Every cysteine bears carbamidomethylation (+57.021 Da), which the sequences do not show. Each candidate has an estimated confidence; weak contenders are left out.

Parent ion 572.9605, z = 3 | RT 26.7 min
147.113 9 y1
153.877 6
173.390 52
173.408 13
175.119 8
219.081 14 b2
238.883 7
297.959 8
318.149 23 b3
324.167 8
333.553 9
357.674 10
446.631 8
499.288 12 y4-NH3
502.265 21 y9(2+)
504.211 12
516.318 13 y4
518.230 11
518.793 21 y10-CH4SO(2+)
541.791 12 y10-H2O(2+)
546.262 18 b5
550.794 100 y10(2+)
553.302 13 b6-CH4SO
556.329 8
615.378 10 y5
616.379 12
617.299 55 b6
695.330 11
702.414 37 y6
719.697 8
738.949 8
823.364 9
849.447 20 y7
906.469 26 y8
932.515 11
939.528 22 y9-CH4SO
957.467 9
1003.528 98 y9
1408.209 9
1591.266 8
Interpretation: M(ox)AVLDAPPGM(ox)SVQQIK
Confidence: 99%
Elemental formula: C73H125N19O24S2
Intensity explained: 68%
Cleavages seen: 11 of 15
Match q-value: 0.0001
From protein: Phage tail sheath protein (FEAC_28460, A0A0D8FR14)
Taxon: Ferrimicrobium acidiphilum
Precursor neutral mass: 1715.860 Da
Stretches of unproven order: M1-A2, L4-D5, Q13-I15

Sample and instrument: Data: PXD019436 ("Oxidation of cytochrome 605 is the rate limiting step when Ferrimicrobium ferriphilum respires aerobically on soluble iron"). This one is from Ferrimicrobium acidiphilum DSM 19497. Sample details: run type: fraction series; strain: DSM 19497; material: cells; fraction: basic reverse phase fraction 09. Proteolysis: trypsin. Fragmentation: HCD; instrument: Orbitrap Fusion.